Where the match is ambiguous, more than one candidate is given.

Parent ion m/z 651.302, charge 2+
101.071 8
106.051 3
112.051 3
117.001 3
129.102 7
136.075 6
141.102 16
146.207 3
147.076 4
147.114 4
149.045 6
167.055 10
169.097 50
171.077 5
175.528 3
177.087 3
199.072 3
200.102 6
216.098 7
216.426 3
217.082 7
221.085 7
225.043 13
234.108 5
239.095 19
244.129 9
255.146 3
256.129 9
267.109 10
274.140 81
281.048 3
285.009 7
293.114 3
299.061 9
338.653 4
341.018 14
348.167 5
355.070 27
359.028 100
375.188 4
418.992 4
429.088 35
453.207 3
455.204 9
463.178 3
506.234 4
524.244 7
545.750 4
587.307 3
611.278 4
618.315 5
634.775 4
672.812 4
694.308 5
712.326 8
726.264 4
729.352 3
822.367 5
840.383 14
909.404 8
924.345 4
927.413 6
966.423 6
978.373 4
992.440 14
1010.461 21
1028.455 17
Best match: HEVSASTQSTPAS (0.99)
Molecular formula: C52H84N16O23
Theoretical neutral mass: 1300.5895 Da
Bond coverage: 10 of 12
Protein: Spectrin beta chain, non-erythrocytic 1 (SPTBN1, Q01082)
Protein's organism: Homo sapiens
Cleavage: one end was not made by the enzyme
What each peak is: y1 (106.05), y2 (177.09), y3 (274.14), y4 (375.19), b2 (267.11), b4 (453.21), b5 (524.24), b6 (611.28), b7 (712.33), b8 (840.38), b9 (927.41), b10 (1028.46), y3-H2O (256.13), b3-H2O (348.17), b5-H2O (506.23), b7-H2O (694.31), b8-H2O (822.37), b9-H2O (909.40), b9-H2O 2+ (455.20), b10-H2O (1010.46), imm. Q (101.07)

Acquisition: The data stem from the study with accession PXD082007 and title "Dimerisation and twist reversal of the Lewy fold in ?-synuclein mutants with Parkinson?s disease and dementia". Sample from Homo sapiens. The sample: material: brain; extract: sarkosyl-insoluble fraction; method: label-free LC-MS/MS, Q Exactive Plus. Protease used: trypsin. Method used for fragmentation: HCD.